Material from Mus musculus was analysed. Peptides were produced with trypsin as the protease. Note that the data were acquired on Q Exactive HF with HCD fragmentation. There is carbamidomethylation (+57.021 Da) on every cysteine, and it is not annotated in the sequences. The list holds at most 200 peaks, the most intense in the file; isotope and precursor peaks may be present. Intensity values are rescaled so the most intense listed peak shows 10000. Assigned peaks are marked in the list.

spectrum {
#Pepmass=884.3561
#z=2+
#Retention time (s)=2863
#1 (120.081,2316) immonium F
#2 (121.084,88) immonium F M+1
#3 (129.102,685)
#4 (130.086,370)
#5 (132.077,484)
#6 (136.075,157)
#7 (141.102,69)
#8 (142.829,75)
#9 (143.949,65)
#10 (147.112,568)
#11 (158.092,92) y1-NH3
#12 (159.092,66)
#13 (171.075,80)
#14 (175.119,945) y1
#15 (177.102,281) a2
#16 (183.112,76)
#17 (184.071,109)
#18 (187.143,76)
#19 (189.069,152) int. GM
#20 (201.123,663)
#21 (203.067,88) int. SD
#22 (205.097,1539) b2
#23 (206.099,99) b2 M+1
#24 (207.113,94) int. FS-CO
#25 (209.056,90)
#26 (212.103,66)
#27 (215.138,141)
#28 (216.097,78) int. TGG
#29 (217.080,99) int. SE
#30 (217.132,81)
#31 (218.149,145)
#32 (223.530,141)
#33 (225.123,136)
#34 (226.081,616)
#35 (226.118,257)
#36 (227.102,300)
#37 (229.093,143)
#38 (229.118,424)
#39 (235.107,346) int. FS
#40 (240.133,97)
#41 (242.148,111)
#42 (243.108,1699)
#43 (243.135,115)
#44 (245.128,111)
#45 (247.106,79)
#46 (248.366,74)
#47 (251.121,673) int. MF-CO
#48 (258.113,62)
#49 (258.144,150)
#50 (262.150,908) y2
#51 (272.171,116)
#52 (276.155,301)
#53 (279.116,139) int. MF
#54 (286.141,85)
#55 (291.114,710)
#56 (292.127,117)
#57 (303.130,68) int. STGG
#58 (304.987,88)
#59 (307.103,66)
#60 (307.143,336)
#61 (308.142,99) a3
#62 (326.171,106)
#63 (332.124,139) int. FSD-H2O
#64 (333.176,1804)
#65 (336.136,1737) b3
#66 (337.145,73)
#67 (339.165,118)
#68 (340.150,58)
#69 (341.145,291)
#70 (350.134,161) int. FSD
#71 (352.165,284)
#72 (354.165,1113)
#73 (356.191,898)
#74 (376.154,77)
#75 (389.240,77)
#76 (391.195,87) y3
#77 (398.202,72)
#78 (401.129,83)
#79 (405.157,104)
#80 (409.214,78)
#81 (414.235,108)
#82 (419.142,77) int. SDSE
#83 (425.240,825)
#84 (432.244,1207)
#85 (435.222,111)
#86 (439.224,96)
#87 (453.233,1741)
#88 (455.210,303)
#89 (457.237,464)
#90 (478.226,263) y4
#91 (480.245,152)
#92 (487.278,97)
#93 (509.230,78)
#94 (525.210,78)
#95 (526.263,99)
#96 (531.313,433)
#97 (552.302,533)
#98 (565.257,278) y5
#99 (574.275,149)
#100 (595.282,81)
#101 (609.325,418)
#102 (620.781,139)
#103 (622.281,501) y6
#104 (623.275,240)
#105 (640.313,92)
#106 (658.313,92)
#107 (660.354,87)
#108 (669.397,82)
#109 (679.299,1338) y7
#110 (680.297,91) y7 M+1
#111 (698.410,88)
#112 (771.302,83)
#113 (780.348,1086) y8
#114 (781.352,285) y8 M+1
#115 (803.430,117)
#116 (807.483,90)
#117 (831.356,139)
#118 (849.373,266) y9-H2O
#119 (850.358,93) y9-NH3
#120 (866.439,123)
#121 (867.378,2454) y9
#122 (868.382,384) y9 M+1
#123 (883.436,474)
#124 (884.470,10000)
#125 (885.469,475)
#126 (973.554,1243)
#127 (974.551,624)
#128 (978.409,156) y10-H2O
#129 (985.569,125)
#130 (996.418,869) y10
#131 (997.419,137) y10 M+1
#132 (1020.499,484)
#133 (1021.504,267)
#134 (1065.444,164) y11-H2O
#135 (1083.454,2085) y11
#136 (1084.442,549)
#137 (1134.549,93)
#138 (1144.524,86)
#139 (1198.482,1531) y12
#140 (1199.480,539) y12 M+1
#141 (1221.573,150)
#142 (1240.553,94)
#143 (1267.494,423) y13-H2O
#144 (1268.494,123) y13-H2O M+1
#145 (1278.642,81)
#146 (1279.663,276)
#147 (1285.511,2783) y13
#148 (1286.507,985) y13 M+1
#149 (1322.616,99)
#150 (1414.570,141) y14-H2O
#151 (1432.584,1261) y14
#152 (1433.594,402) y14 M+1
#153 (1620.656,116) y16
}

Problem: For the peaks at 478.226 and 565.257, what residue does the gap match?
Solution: With a residue mass of 87.032, serine (S) matches the gap of 87.031.

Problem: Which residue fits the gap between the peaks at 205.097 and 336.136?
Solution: The two peaks differ by 131.039; this matches methionine (M), residue mass 131.040.

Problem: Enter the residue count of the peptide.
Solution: It has 17 residues.

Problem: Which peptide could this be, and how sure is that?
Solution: FGMFSDSESTGGSSESR [high]

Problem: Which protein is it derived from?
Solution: Rho GTPase-activating protein 29 (Arhgap29, Q8CGF1), residues 537 to 553.

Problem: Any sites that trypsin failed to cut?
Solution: No missed cleavages.

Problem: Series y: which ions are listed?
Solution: y1, y2, y3, y4, y5, y6, y7, y8, y9, y10, y11, y12, y13, y14 and y16.

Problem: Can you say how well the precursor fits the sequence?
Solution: Error in ppm: -4.4 (calculated m/z 884.3600).